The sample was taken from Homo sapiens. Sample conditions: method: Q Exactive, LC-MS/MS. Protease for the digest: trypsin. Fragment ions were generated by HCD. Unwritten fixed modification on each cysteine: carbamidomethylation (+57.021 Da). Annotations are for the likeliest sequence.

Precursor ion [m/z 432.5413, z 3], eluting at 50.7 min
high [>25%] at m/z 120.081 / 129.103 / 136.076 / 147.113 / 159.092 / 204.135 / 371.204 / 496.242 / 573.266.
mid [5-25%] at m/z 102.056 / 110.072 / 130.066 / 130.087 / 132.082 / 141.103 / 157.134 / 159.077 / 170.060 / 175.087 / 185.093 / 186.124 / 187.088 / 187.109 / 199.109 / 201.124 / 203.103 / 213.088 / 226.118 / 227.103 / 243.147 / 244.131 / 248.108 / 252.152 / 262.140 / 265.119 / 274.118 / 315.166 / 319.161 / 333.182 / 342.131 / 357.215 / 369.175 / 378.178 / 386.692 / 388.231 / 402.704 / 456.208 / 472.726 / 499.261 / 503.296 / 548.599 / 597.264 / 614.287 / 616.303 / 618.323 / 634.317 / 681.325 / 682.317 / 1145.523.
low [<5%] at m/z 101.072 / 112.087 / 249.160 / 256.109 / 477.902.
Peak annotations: 147.113 y(1)+ +K, 204.135 y(2)+ +G, 333.182 y(3)+ +E, 496.242 y(4)+ +Y, 682.317 y(5)+ +W, 371.204 b(3)+ +RVD, 499.261 b(4)+ +Q, 614.287 b(5)+ +N[+0.9840], 129.103 y(1)-H2O+, 130.087 y(1)-NH3+, 186.124 y(2)-H2O+, 187.109 y(2)-NH3+, 315.166 y(3)-H2O+, 597.264 b(5)-NH3+, 101.072 imm Q, 102.056 imm E, 112.087 imm R-NH3, 136.076 imm Y, 159.092 imm W
Proposed sequence: RVDQN[+0.9840]WYEGK
Match confidence: strong
Lower-ranked matches: n/a
Formula: C57H82N16O19; Monoisotopic mass: 1294.5942 Da; Precursor error: +6.1 ppm; Bond coverage: 7 of 9; Neutral mass: 1294.602 Da; Order not shown by the fragments: R1-D3